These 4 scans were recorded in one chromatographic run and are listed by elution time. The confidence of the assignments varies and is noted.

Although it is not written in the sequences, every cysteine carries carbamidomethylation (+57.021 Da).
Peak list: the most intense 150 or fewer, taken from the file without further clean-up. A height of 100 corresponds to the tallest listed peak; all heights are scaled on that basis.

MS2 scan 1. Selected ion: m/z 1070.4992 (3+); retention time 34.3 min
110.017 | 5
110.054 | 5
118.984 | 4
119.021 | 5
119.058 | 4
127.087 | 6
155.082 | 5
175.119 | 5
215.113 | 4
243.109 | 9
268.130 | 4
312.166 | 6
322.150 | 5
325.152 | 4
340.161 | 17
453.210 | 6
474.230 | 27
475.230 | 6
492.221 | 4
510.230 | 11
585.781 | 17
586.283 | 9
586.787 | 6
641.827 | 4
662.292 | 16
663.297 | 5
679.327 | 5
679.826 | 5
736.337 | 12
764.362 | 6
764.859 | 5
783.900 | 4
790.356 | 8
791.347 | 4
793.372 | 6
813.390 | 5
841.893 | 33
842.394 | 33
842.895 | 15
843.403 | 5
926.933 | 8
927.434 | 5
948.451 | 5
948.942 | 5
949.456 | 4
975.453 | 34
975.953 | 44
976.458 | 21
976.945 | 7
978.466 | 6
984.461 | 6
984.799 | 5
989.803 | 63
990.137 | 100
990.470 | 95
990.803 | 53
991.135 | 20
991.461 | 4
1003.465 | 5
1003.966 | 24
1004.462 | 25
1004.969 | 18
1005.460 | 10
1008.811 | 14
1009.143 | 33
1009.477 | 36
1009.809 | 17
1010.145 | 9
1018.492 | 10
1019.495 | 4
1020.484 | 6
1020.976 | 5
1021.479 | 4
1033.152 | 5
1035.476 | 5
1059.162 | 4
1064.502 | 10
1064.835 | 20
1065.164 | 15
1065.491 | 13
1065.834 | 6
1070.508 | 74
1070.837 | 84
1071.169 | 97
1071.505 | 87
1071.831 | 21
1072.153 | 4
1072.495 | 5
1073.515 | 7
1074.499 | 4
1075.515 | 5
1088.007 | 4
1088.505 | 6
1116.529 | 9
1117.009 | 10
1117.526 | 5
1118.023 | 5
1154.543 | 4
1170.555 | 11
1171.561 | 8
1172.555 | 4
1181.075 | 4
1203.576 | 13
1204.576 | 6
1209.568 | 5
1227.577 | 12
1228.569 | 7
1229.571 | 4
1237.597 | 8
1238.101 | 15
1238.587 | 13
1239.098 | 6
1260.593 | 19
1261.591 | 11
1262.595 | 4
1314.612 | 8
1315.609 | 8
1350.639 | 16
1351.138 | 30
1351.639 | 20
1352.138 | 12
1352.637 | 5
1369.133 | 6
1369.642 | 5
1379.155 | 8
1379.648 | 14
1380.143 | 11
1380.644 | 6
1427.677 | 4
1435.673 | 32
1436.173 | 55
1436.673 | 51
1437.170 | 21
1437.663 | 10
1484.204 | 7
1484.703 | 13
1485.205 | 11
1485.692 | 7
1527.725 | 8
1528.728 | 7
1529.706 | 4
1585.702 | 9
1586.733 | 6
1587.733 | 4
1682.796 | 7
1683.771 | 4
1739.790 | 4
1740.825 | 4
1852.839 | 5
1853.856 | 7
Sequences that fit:
- GGAGPP[Oxidation]GPEGGKGPAGPP[Oxidation]GPP[Oxidation]GTSGPP[Oxidation]GLQGMP[Oxidation]GER [75%]
Peaks accounted for:
127.087 → int GP-CO
155.082 → int GP
175.119 → y1
215.113 → a4
243.109 → b4
268.130 → int GPP[Oxidation]
312.166 → a5
322.150 → b5-H2O
325.152 → int GPP[Oxidation]G
340.161 → b5
453.210 → b6
474.230 → y4
475.230 → y4 isotope
492.221 → b7-H2O
510.230 → b7
585.781 → y11++
586.283 → y11++ isotope
586.787 → y11++ 2nd isotope
662.292 → y6
663.297 → y6 isotope
679.327 → b17++
679.826 → b17++ isotope
736.337 → b9
764.362 → b19++
764.859 → b19++ isotope
790.356 → y7
793.372 → y16++
841.893 → y17++
842.394 → y17++ isotope
842.895 → y17++ 2nd isotope
843.403 → y17++ 3rd isotope
926.933 → y19++
927.434 → y19++ isotope
948.451 → b23++
975.453 → y20++
975.953 → y20++ isotope
976.458 → y20++ 2nd isotope
978.466 → b12
1003.966 → y21++
1004.462 → y21++ isotope
1004.969 → y21++ 2nd isotope
1008.811 → y33+++
1009.143 → y33+++ isotope
1009.477 → y33+++ 2nd isotope
1009.809 → y33+++ 3rd isotope
1020.484 → b25++
1035.476 → b13
1064.502 → precursor-H2O+++
1064.835 → precursor-H2O+++ isotope
1065.164 → precursor-H2O+++ 2nd isotope
1065.491 → precursor-H2O+++ 3rd isotope
1070.508 → precursor+++
1070.837 → precursor+++ isotope
1071.169 → precursor+++ 2nd isotope
1071.505 → precursor+++ 3rd isotope
1073.515 → y10
1088.007 → y23++
1088.505 → y23++ isotope
1116.529 → y24++
1117.009 → b27-NH3++
1170.555 → y11
1171.561 → y11 isotope
1172.555 → y11 2nd isotope
1203.576 → b15
1204.576 → b15 isotope
1227.577 → y12
1237.597 → y27++
1238.101 → y27++ isotope
1260.593 → b16
1261.591 → b16 isotope
1262.595 → b16 2nd isotope
1314.612 → y13
1315.609 → y13 isotope
1350.639 → y29++
1351.138 → y29++ isotope
1351.639 → y29++ 2nd isotope
1352.138 → y29++ 3rd isotope
1379.155 → y30++
1379.648 → y30++ isotope
1380.143 → y30++ 2nd isotope
1380.644 → y30++ 3rd isotope
1435.673 → y31++
1436.173 → y31++ isotope
1436.673 → y31++ 2nd isotope
1437.170 → y31++ 3rd isotope
1484.204 → y32++
1484.703 → y32++ isotope
1485.205 → y32++ 2nd isotope
1527.725 → b19
1528.728 → b19 isotope
1585.702 → y16
1682.796 → y17
1739.790 → y18
1852.839 → y19
1853.856 → y19 isotope

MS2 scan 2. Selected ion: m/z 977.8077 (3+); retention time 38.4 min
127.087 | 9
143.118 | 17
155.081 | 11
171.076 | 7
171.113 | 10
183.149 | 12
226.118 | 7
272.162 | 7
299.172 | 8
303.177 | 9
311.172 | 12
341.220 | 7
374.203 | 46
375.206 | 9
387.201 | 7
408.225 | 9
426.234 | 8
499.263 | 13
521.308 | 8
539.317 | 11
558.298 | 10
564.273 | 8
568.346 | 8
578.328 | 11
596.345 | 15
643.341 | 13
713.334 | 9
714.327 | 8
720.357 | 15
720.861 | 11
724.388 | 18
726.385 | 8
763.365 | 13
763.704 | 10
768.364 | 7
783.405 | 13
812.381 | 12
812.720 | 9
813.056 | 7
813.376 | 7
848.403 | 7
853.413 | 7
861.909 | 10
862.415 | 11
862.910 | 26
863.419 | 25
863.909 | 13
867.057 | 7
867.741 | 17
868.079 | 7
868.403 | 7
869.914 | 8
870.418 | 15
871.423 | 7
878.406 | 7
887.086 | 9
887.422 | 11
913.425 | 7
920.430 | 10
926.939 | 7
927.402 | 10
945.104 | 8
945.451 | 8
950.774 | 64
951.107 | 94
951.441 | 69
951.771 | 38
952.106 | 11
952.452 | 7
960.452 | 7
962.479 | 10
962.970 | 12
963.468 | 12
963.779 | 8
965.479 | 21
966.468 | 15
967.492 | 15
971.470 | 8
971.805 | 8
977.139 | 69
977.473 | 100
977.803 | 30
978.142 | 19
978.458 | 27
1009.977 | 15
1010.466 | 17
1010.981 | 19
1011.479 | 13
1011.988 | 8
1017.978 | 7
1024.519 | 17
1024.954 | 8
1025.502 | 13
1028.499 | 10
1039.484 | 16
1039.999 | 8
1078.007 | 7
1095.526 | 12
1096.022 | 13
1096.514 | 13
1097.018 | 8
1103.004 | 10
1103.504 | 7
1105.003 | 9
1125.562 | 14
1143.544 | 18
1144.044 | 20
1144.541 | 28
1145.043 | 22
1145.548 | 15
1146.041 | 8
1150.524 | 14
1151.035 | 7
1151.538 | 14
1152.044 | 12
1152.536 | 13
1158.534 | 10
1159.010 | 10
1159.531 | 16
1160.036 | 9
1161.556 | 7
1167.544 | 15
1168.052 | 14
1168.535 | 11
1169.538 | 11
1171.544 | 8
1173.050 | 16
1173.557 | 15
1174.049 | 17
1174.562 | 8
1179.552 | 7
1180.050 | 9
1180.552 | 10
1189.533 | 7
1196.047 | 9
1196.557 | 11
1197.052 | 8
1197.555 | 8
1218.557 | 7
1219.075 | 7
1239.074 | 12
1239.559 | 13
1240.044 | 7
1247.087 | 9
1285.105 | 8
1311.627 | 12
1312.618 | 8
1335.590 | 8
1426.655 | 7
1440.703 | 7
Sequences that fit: unknown

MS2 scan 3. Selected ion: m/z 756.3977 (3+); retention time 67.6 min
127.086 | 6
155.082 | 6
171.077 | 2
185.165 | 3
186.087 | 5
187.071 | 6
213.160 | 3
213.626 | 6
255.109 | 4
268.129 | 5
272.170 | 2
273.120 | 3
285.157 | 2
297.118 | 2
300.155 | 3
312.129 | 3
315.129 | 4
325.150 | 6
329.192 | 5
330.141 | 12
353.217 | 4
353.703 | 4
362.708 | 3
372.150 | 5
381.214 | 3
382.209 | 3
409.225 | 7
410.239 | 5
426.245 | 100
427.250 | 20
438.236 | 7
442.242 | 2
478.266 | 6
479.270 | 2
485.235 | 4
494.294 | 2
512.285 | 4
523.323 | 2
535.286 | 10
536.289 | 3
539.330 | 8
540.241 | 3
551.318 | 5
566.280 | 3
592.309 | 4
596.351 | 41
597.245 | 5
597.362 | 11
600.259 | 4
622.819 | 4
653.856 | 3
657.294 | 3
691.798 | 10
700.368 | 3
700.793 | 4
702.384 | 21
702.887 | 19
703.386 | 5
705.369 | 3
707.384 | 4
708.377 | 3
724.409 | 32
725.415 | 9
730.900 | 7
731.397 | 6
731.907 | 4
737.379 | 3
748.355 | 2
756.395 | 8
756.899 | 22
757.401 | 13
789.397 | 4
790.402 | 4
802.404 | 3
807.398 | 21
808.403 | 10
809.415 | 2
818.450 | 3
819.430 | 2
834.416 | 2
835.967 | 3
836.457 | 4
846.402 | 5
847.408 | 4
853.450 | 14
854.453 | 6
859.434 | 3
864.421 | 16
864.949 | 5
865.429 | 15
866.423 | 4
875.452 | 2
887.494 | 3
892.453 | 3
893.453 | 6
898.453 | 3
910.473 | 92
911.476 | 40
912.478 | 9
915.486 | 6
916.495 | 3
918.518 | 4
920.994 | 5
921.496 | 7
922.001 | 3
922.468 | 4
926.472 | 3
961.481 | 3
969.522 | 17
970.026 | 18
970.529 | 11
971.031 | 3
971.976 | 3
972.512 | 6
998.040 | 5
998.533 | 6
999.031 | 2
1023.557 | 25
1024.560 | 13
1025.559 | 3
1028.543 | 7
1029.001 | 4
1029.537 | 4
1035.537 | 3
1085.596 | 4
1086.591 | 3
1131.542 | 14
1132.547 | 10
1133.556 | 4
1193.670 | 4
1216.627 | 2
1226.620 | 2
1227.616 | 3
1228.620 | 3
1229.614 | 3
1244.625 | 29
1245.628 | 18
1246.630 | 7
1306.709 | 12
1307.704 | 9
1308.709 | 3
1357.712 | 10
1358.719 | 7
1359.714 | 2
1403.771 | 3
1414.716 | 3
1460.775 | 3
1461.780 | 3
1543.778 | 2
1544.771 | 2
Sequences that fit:
- GSQGPP[Oxidation]GPIGPP[Oxidation]GLIGEQGIPGPR [90%]
Chemical formula: C99H159N29O32
Monoisotopic mass: 2266.1706 Da
Error: +0.3 ppm
Cleavages seen: 20 of 23
Peaks accounted for:
127.086 → int GP-CO
155.082 → int GP
171.077 → int P[Oxidation]G
186.087 → int QG
187.071 → int GE
213.626 → y4++
255.109 → b3-H2O
268.129 → int GPP[Oxidation]
272.170 → y2
273.120 → b3
297.118 → int GEQ-H2O
300.155 → int IGE
312.129 → b4-H2O
315.129 → int GEQ
325.150 → int GPP[Oxidation]G
329.192 → y3
330.141 → b4
362.708 → y7++
372.150 → int GEQG
381.214 → int P[Oxidation]GPI
409.225 → y4-NH3
426.245 → y4
427.250 → y4 isotope
438.236 → int P[Oxidation]GPIG
478.266 → int PP[Oxidation]GPI
479.270 → int PP[Oxidation]GPI isotope
494.294 → int PP[Oxidation]GLI
512.285 → y10++
535.286 → int PP[Oxidation]GPIG
536.289 → int PP[Oxidation]GPIG isotope
539.330 → y5
540.241 → b6
551.318 → int PP[Oxidation]GLIG
596.351 → y6
653.856 → y13++
702.384 → y14++
702.887 → y14++ isotope
703.386 → y14++ 2nd isotope
707.384 → y7-NH3
708.377 → y22+++
724.409 → y7
725.415 → y7 isotope
730.900 → y15++
731.397 → y15++ isotope
756.395 → precursor+++
789.397 → b9-H2O
790.402 → b9-H2O isotope
807.398 → b9
808.403 → b9 isotope
835.967 → y17++
846.402 → b10-H2O
847.408 → b10-H2O isotope
853.450 → y8
854.453 → y8 isotope
864.421 → b10
865.429 → b10 isotope
892.453 → y9-H2O
893.453 → y9-NH3
910.473 → y9
911.476 → y9 isotope
912.478 → y9 2nd isotope
920.994 → y19++
921.496 → y19++ isotope
922.001 → y19++ 2nd isotope
961.481 → b11
969.522 → y20++
970.026 → y20++ isotope
970.529 → y20++ 2nd isotope
971.031 → y20++ 3rd isotope
998.040 → y21++
998.533 → y21++ isotope
999.031 → y21++ 2nd isotope
1023.557 → y10
1024.560 → y10 isotope
1025.559 → y10 2nd isotope
1131.542 → b13
1132.547 → b13 isotope
1133.556 → b13 2nd isotope
1193.670 → y12
1216.627 → a14
1226.620 → b14-H2O
1227.616 → b14-NH3
1228.620 → b14-NH3 isotope
1229.614 → b14-NH3 2nd isotope
1244.625 → b14
1245.628 → b14 isotope
1246.630 → b14 2nd isotope
1306.709 → y13
1307.704 → y13 isotope
1308.709 → y13 2nd isotope
1357.712 → b15
1358.719 → b15 isotope
1359.714 → b15 2nd isotope
1403.771 → y14
1414.716 → b16
1460.775 → y15
1461.780 → y15 isotope
1543.778 → b17
1544.771 → b17 isotope

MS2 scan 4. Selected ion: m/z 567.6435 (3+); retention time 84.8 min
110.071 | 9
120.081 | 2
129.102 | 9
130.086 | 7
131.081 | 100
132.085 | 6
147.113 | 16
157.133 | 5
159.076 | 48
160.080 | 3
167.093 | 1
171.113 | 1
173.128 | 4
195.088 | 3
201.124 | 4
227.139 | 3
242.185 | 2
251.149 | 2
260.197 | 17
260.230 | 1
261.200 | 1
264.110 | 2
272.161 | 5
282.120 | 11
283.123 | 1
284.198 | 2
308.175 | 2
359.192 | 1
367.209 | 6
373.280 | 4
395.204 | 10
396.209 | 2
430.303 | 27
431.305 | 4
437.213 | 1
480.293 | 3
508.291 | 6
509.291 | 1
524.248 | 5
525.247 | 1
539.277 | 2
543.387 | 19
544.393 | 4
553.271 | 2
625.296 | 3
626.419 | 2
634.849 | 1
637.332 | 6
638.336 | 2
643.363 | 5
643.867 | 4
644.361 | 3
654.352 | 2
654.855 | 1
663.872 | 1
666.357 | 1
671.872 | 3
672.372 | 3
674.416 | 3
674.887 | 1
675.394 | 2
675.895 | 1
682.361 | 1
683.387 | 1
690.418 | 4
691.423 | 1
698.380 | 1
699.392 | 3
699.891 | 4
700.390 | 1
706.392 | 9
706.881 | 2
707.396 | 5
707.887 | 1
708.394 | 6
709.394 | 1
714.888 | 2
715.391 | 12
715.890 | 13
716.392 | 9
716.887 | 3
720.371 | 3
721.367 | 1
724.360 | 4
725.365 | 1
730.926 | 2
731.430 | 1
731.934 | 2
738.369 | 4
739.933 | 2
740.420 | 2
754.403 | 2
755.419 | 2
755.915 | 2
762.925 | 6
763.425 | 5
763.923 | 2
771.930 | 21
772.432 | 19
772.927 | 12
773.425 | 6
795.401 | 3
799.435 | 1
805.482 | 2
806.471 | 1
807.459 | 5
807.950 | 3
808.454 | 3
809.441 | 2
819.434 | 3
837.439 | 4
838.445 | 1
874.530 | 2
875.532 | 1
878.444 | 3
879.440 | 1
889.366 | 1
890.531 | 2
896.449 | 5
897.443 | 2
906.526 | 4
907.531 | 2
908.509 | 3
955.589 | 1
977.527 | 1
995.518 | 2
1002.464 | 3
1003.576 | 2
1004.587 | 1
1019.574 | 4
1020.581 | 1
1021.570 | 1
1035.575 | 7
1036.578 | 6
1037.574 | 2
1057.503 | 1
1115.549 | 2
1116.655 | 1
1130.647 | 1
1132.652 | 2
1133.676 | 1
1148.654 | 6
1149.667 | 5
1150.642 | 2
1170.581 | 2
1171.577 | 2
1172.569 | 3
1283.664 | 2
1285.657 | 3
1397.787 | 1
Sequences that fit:
- SALSGHLETVM[Dioxidation]LGLLK [90%]
Chemical formula: C74H129N19O24S
Monoisotopic mass: 1699.9179 Da
Error: -5.4 ppm
Cleavages seen: 15 of 15
Species: Rattus norvegicus
Peaks accounted for:
110.071 → immonium H
129.102 → y1-H2O
130.086 → y1-NH3
131.081 → a2
132.085 → a2 isotope
147.113 → y1
159.076 → b2
160.080 → b2 isotope
167.093 → int GH-CO
171.113 → int LG
173.128 → int LS-CO
195.088 → int GH
201.124 → int LS
242.185 → y2-H2O
251.149 → int HL
260.197 → y2
261.200 → y2 isotope
264.110 → int SGH-H2O
272.161 → b3
282.120 → int SGH
283.123 → int SGH isotope
284.198 → int LGL
359.192 → b4
373.280 → y3
395.204 → int LSGH
396.209 → int LSGH isotope
430.303 → y4
431.305 → y4 isotope
437.213 → int GHLE
543.387 → y5
544.393 → y5 isotope
553.271 → b6
634.849 → y11-NH3++
643.363 → y11++
643.867 → y11++ isotope
666.357 → b7
671.872 → y12++
672.372 → y12++ isotope
706.392 → y13-H2O++
706.881 → y13-NH3++
715.391 → y13++
715.890 → y13++ isotope
716.392 → y13++ 2nd isotope
716.887 → y13++ 3rd isotope
762.925 → y14-H2O++
763.425 → y14-H2O++ isotope
763.923 → y14-H2O++ 2nd isotope
771.930 → y14++
772.432 → y14++ isotope
772.927 → y14++ 2nd isotope
773.425 → y14++ 3rd isotope
795.401 → b8
805.482 → y7
807.459 → y15++
878.444 → b9-H2O
879.440 → b9-H2O isotope
896.449 → b9
906.526 → y8
907.531 → y8 isotope
995.518 → b10
1035.575 → y9
1036.578 → y9 isotope
1037.574 → y9 2nd isotope
1130.647 → y10-H2O
1148.654 → y10
1149.667 → y10 isotope

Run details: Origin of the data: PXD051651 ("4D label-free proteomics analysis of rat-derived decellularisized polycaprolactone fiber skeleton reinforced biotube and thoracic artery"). The analysed material came from Rattus norvegicus. The study profiles the proteins in two decellularized rat-derived scaffolds to judge their capacity to induce vascular regeneration as vascular grafts. It compares a decellularized polycaprolactone fiber skeleton reinforced biotube with decellularized thoracic artery using label-free proteomics. The sample: material: decellularized polycaprolactone fiber reinforced biotube. Protein digestion was performed with trypsin. Spectra from Orbitrap Fusion, fragmentation method HCD.